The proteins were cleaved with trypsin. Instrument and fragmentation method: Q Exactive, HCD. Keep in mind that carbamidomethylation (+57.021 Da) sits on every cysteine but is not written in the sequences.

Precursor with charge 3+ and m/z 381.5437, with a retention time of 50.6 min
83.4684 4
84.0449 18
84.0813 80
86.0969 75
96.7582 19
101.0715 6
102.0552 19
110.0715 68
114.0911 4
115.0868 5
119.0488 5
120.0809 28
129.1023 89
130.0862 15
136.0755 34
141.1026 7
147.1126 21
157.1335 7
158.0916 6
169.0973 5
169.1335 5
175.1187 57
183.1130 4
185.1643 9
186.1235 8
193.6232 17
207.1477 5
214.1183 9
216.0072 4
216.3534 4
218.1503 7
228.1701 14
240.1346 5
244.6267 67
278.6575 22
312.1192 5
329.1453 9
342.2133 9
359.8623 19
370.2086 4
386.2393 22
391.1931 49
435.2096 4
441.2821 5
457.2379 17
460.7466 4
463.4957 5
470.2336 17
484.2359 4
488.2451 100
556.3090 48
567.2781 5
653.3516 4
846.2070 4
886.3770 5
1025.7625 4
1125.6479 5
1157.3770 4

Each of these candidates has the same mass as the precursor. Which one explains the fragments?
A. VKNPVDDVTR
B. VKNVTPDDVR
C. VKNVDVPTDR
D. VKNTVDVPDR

Answer: C
Matched ions (b and y): 4 for A, 4 for B, 9 for C and 3 for D.

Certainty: secure
Fragment ions: 175.1187 is y1+, 391.1931 is y3+, 488.2451 is y4+, 244.6267 is y4++, 228.1701 is b2+, 342.2133 is b3+, 441.2821 is b4+, 556.3090 is b5+, 278.6575 is b5++, 158.0916 is y1-NH3+, 470.2336 is y4-H2O+, 329.1453 is int. NVD, 457.2379 is int. KNVD, 84.0813 is imm K-NH3